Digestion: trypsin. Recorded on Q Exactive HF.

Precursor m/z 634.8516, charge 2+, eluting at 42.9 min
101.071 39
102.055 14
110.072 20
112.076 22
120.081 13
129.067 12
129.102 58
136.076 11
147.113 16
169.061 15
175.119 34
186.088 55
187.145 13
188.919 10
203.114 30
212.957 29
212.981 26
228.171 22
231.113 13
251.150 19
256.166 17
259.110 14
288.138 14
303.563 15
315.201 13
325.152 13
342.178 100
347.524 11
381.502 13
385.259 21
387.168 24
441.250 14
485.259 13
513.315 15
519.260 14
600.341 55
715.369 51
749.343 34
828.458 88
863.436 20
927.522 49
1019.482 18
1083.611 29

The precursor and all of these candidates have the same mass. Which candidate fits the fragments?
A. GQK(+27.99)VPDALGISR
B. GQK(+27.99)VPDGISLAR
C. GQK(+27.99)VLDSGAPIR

Option C.

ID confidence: high, 90%
Peak labels: b3 (342.178), y8 (828.458), b2 (186.088), y6 (600.341), y7 (715.369), y9 (927.522), imm(Q) (101.071), y1 (175.119), y10 (1083.611), internal K(+27.99)V-CO (228.171), y3 (385.259), internal K(+27.99)V (256.166), y5 (513.315), b2-NH3 (169.061), b4 (441.250), b3-NH3 (325.152), internal GA (129.067)